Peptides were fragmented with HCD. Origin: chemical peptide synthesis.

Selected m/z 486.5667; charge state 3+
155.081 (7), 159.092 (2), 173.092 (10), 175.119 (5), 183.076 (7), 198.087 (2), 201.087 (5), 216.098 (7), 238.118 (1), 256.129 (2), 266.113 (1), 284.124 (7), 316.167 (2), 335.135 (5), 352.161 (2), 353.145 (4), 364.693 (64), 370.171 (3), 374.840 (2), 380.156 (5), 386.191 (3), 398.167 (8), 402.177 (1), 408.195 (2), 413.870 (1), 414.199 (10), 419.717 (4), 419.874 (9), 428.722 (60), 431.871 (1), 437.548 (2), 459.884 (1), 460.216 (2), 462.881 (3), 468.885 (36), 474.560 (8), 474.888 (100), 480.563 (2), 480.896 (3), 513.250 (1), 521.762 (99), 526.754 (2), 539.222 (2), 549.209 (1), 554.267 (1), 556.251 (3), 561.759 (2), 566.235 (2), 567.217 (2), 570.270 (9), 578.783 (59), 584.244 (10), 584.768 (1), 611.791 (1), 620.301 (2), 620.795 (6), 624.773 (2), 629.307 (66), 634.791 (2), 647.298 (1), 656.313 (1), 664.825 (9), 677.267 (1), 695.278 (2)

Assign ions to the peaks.
ion	m/z
y1	175.12
y4++	238.12
y5++	316.17
y6++	364.69
y7++	428.72
y8++	521.76
y9++	578.78
y9+++	386.19
y10++	629.31
y10+++	419.87
y11++	664.83
b2	201.09
y7-H2O++	419.72
y8-NH3++	513.25
y9-NH3++	570.27
y10-H2O++	620.30
y10-NH3++	620.80
y11-NH3++	656.31
b2-H2O	183.08
b3-H2O	284.12
b4-H2O	398.17
b5-H2O	584.24
a2	173.09
prec-H2O+++	480.56
prec-NH3+++	480.90
internal TN-H2O	198.09
internal TN	216.10
internal TNW	402.18
internal PRGQD	554.27
W immonium	159.09

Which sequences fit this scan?
EATNWQPRGQDR (0.99)